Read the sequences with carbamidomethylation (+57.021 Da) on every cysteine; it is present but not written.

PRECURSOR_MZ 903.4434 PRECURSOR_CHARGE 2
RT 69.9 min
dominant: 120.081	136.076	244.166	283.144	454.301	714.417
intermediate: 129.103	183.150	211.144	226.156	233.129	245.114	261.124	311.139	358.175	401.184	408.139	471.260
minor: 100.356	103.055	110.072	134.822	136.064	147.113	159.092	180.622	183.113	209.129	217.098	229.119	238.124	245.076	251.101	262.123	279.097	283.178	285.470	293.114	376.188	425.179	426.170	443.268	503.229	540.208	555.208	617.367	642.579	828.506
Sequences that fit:
- FYEDYFNIPYPLPK - very high, 99%
Matched intensity: 86% | Bonds covered: 7 of 13 | Peptide ends: one end was not made by the enzyme | Order not fixed by the main ion series: F1-Y2, E3-D4, Y5-I8, P11-L12
Fragment ions:
283.144: a2
136.076: imm Y
244.166: y2
120.081: imm F
714.417: y6
454.301: y4
261.124: int PY
311.139: b2
408.139: int YED
358.175: int PYP
471.260: int IPYP
226.156: y2-H2O
129.103: y1-H2O
233.129: int PY-CO
183.150: int IP-CO
211.144: int IP
147.113: y1
555.208: b4
279.097: int DY
245.076: int ED
425.179: int YFN
617.367: y5
540.208: int DYFN
251.101: int DY-CO
293.114: int YE

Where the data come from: The sample was sourced from Mus musculus. Digested with trypsin. Acquisition instrument: Q Exactive HF.